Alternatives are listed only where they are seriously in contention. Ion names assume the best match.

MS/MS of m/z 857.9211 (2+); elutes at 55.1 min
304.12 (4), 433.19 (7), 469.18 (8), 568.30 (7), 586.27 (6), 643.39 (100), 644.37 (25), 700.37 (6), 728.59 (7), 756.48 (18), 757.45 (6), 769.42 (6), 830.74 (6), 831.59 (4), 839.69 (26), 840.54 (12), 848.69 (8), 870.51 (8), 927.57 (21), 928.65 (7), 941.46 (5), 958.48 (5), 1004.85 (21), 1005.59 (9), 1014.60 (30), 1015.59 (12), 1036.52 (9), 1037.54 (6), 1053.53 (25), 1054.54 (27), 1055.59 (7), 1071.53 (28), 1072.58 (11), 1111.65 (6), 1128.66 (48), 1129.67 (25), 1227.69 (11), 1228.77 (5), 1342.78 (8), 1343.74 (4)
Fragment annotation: 304.12 y2, 433.19 y3, 643.39 y5, 756.48 y6, 870.51 y7, 927.57 y8, 1014.60 y9, 1128.66 y10, 1227.69 y11, 1342.78 y12, 728.59 y13(2+), 586.27 b5, 700.37 b6, 958.48 b9, 1071.53 b10, 1111.65 y10-NH3, 469.18 b4-H2O, 568.30 b5-H2O, 769.42 b7-H2O, 941.46 b9-NH3, 1053.53 b10-H2O, 1054.54 b10-NH3, 848.69 precursor-H2O(2+), 644.37 y5 isotope, 757.45 y6 isotope, 928.65 y8 isotope, 1015.59 y9 isotope, 1055.59 b10-NH3 isotope, 1072.58 b10 isotope, 1129.67 y10 isotope, 1228.77 y11 isotope, 1343.74 y12 isotope
Interpretation: EELDVNSGNLPIEER as its M+1 isotope (prob. 99%)
Share of listed intensity explained: 84%

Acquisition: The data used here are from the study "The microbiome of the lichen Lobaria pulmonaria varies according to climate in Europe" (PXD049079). Recorded for this sample: organism: Lobaria pulmonaria; material: lichen thallus; extract: SDS-PAGE gel band tryptic digest. Peptides were generated by digestion with trypsin. Instrument: LTQ Orbitrap Elite, CID. The fragment scans are low resolution (about ±0.5 m/z).